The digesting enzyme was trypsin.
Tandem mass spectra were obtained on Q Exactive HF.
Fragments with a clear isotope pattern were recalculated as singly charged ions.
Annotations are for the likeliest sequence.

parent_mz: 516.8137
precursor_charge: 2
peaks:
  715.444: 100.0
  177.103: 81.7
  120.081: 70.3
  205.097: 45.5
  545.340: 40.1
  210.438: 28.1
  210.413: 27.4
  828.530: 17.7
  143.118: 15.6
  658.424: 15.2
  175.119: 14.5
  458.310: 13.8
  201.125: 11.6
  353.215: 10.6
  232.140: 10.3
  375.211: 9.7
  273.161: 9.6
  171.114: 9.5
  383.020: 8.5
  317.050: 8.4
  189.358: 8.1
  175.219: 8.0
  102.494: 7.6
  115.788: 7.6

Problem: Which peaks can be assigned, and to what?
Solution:
- 175.119: y1
- 232.140: y2
- 458.310: y4
- 545.340: y5
- 658.424: y6
- 715.444: y7
- 828.530: y8
- 205.097: b2
- 177.103: a2
- 143.118: int(IG-CO)
- 171.114: int(IG)
- 201.125: int(IS)
- 120.081: imm. F

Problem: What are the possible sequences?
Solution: {"GFIGISLIGR": 0.99}